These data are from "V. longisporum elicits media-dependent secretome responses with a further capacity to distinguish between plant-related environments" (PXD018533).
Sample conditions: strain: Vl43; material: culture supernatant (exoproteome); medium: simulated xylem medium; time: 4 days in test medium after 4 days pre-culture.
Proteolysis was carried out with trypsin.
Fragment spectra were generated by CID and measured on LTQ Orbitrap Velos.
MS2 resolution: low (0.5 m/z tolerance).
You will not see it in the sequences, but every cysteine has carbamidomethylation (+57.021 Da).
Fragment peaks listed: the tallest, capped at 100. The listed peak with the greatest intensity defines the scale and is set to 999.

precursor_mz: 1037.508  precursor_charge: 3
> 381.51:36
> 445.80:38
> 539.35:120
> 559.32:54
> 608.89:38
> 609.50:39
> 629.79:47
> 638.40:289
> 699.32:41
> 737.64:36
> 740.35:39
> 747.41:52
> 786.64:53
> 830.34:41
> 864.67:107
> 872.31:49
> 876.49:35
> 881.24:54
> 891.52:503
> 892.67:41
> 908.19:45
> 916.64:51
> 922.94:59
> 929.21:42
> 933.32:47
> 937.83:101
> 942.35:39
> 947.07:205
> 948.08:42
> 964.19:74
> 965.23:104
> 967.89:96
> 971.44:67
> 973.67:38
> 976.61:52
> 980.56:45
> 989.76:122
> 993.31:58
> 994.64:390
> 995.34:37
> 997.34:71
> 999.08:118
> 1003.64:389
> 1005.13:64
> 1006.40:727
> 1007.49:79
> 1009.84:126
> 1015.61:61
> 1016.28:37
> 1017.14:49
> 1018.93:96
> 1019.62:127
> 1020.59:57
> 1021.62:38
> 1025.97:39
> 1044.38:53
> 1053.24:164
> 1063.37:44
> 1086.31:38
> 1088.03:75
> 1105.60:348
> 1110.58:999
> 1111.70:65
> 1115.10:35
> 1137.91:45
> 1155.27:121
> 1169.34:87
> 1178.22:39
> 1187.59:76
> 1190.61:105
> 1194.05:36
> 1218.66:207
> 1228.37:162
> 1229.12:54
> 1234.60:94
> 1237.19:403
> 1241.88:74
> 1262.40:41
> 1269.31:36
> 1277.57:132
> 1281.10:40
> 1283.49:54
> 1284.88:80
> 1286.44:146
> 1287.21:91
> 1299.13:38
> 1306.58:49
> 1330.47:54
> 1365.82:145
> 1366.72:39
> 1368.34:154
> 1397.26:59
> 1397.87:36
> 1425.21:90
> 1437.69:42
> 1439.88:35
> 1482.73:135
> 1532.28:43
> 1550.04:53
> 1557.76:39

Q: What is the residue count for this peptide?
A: 27 residues in total.

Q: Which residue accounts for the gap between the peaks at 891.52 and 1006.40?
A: A difference of 114.88 is observed; it matches aspartate (D), residue mass 115.03.

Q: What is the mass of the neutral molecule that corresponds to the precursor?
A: Mass (neutral) 3109.502 Da, computed as (m/z − 1.00728) × 3.

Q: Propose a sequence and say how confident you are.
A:
  YDFTTANKLDDLNSFFIVDPGVVYNDK	high

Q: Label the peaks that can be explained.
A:
539.35	y4
638.40	y5
699.32	b6
864.67	b15-H2O(2+)
891.52	y8
892.67	y8 13C
947.07	b16(2+)
994.64	b17-H2O(2+)
1003.64	b17(2+)
1006.40	y9
1007.49	y9 13C
1053.24	b18(2+)
1105.60	y10
1110.58	b19(2+)
1187.59	b21(2+)
1218.66	y11
1228.37	b22-H2O(2+)
1237.19	b22(2+)
1365.82	y12
1366.72	y12 13C
1368.34	b24(2+)
1397.87	b12
1425.21	b25(2+)
1482.73	b26(2+)

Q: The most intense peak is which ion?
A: m/z 1110.58 is b19(2+): the first 19 residues (YDFTTANKLDDLNSFFIVD), charge 2+.